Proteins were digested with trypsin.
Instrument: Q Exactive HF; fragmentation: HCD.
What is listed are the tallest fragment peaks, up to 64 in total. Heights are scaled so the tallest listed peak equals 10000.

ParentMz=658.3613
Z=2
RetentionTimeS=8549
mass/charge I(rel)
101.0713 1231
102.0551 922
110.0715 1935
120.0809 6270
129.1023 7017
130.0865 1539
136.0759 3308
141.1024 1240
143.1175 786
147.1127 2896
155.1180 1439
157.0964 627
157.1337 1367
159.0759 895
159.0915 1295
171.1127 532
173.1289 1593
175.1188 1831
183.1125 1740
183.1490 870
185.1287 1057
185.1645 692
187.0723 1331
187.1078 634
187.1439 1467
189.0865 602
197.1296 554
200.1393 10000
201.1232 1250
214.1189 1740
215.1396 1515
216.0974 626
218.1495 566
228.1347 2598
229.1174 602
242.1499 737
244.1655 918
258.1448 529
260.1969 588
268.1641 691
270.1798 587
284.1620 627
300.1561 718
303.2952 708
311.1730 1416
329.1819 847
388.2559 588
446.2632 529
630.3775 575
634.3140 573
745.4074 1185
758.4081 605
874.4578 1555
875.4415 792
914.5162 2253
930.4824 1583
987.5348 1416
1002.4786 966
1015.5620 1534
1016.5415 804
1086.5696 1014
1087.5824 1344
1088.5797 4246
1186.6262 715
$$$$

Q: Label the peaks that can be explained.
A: 101.0713 (imm Q); 102.0551 (imm E); 129.1023 (y1-H2O); 130.0865 (y1-NH3); 147.1127 (y1); 200.1393 (a2); 228.1347 (b2); 260.1969 (y2); 311.1730 (b3-H2O); 329.1819 (b3); 388.2559 (y3); 630.3775 (y5); 745.4074 (y6); 874.4578 (y7); 987.5348 (y8); 1088.5797 (y9)

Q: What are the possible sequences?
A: NITLEDLEQLK [99%]

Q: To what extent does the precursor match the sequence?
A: That is an error of +3.8 ppm, since the calculated m/z is 658.3588.

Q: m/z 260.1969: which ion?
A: Peak m/z 260.1969 -> y2: the last 2 residues (LK), charge 1+.

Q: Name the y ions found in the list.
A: y1, y2, y3, y5, y6, y7, y8 and y9.

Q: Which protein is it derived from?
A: Astrocytic phosphoprotein PEA-15 (PEA15, Q15121), residues 14 to 24.